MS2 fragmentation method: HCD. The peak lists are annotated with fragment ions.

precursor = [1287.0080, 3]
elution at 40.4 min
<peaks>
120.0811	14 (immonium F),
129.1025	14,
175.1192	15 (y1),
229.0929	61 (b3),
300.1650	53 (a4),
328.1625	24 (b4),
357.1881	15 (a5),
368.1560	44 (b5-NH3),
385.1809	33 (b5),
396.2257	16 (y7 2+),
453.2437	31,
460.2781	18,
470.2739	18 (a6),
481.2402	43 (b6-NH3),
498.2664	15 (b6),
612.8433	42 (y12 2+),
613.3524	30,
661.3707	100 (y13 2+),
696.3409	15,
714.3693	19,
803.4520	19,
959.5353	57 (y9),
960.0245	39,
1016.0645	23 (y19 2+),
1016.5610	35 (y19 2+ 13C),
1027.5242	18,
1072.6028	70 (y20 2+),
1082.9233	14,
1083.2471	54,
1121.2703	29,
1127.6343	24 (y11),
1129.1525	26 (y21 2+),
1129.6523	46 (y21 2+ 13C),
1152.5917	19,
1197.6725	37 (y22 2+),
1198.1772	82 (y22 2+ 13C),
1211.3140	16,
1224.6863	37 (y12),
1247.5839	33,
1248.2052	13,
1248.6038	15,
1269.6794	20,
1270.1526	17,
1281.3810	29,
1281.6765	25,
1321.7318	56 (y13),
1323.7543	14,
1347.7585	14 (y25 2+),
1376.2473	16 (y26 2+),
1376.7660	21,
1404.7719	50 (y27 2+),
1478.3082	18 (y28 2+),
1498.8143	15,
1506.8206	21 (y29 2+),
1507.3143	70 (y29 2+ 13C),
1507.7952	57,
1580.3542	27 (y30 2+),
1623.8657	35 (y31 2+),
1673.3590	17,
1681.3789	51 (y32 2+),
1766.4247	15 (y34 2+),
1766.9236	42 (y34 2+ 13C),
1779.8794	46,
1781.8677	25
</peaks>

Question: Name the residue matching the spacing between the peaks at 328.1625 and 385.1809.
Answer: A gap of 57.0184 fits glycine (G), residue mass 57.0215.

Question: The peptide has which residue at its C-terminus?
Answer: That is arginine (R).

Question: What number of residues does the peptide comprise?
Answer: The peptide is 38 residues long.

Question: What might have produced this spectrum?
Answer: {"GGNVGIN(deam)SFGFGGSNVHIILRPNTQPPPAPAPHATLPR": "99%"}

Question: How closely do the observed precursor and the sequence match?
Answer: The computed m/z is 1287.0099; the error is therefore -1.5 ppm.

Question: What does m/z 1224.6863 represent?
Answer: That's y12 at m/z 1224.6863, in other words the last 12 residues (PPAPAPHATLPR), charge 1+.